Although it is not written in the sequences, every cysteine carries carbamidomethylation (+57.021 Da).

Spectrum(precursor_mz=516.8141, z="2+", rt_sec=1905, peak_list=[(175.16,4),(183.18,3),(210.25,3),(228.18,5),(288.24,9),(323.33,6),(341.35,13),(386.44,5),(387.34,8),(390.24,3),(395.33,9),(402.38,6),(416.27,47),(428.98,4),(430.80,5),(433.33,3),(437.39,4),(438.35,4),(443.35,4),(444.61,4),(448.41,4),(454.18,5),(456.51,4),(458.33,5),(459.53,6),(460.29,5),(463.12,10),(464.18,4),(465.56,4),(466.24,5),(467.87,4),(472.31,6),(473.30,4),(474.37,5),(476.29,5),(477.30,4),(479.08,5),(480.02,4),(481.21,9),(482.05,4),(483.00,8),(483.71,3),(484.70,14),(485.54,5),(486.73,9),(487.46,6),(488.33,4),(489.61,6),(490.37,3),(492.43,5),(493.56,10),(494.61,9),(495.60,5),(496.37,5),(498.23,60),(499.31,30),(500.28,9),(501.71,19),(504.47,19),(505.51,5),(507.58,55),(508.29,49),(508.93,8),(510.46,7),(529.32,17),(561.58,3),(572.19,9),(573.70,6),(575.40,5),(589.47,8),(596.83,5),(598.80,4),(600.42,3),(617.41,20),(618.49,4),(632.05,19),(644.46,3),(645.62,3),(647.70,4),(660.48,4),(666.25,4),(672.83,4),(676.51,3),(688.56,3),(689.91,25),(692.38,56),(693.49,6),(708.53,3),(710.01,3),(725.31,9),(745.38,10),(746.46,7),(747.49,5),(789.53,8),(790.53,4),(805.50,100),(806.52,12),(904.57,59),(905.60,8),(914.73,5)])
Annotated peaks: [(175.16, "y1"), (210.25, "b2-18"), (228.18, "b2"), (323.33, "b3-18"), (341.35, "b3"), (416.27, "y4"), (504.47, "b4"), (505.51, "b4+i"), (507.58, "p-18(2+)"), (529.32, "y5"), (589.47, "a5"), (600.42, "b5-17"), (617.41, "b5"), (618.49, "b5+i"), (692.38, "y6"), (693.49, "y6+i"), (805.50, "y7"), (806.52, "y7+i"), (904.57, "y8"), (905.60, "y8+i")]
Best hit: KVIYIPGSR (confidence 99%)
Theoretical neutral mass: 1031.6128 Da; Bond coverage: 6 of 8; From protein: Uncharacterized protein (NWMN_0627, A0A0H3K7F3); Neutral mass: 1031.614 Da; Order not fixed by the main ion series: P6-S8

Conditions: The sample analysed here came from Staphylococcus aureus subsp. aureus str. Newman. Recorded for this sample: strain: Newman; material: cells; medium: chemically defined medium without methionine; treatment: methionine addition after methionine deprivation; dose: 10 mM methionine; time: 240 min after methionine addition; method: Orbitrap Elite, label-free. Proteins were cut into peptides with trypsin. Spectra were acquired by CID fragmentation. MS2 resolution: low (0.5 m/z tolerance).